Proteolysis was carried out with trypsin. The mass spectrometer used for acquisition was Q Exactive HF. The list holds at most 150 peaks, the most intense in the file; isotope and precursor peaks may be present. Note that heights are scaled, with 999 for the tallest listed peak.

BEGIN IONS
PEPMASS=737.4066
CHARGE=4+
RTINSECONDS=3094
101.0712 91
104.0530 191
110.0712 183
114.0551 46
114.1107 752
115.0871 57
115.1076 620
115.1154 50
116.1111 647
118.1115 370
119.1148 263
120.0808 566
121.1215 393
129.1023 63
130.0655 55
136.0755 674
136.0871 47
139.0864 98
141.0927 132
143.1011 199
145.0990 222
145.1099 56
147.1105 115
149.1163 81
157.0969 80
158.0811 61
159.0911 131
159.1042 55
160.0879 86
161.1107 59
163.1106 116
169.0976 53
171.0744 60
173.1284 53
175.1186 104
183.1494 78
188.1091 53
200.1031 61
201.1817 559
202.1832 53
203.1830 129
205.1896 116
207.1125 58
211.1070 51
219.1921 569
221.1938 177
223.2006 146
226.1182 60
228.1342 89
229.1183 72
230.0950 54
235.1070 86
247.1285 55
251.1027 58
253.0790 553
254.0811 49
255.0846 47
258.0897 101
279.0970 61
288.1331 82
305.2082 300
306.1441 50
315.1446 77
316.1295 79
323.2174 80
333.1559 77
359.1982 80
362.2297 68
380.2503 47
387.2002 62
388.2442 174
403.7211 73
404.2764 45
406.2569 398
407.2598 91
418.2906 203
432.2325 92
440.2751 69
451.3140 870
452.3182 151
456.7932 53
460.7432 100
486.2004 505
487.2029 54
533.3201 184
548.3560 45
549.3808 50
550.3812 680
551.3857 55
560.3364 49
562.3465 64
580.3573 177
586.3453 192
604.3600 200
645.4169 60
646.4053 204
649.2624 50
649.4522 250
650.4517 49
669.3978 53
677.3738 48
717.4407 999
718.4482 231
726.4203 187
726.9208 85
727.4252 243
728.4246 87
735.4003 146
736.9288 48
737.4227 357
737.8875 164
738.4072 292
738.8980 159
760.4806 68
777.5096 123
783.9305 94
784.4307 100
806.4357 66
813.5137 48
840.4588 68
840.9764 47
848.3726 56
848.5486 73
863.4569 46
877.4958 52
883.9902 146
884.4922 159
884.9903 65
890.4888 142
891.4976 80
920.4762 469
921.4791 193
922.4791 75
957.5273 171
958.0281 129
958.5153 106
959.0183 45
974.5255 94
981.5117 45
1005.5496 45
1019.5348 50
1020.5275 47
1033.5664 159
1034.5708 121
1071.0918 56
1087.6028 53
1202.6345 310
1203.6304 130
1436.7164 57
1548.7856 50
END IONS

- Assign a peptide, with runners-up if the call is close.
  {"(+304.21)-TPTMAGGLFSIDK(+304.21)EYFEK(+304.21)": "99%"}

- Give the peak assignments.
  [(451.3140, "y1"), (580.3573, "y2"), (727.4252, "y3"), (890.4888, "y4"), (1019.5348, "y5"), (726.4203, "y6^2+"), (783.9305, "y7^2+"), (883.9902, "y9^2+"), (957.5273, "y10^2+"), (1071.0918, "y13^2+"), (406.2569, "b1"), (604.3600, "b3"), (735.4003, "b4"), (806.4357, "b5"), (863.4569, "b6"), (920.4762, "b7"), (1033.5664, "b8"), (562.3465, "y2-H2O"), (1005.5496, "y11-NH3^2+"), (586.3453, "b3-H2O"), (228.1342, "int GGL"), (677.3738, "int DK(+304.21)E"), (104.0530, "imm M"), (136.0755, "imm Y"), (114.1107, "tag reporter"), (115.1076, "tag reporter"), (115.1154, "tag reporter"), (116.1111, "tag reporter"), (118.1115, "tag reporter"), (119.1148, "tag reporter"), (121.1215, "tag reporter"), (407.2598, "b1 13C"), (452.3182, "y1 13C"), (726.9208, "y6^2+ 13C"), (728.4246, "y3 13C"), (784.4307, "y7^2+ 13C"), (884.4922, "y9^2+ 13C"), (884.9903, "y9^2+ 13C2"), (891.4976, "y4 13C"), (921.4791, "b7 13C"), (922.4791, "b7 13C2"), (958.0281, "y10^2+ 13C"), (1034.5708, "b8 13C")]

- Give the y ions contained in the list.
  y1, y2, y3, y4, y5, y6, y7, y9, y10 and y13.

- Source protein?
  polypeptide N-acetylgalactosaminyltransferase (C7M84_007049, A0A3R7N145), residues 35 to 52 (not unique: other genes encoding it, 1).

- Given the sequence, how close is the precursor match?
  The error is -0.1 ppm, given a calculated m/z of 737.4067.

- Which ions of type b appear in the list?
  b1, b3, b4, b5, b6, b7 and b8.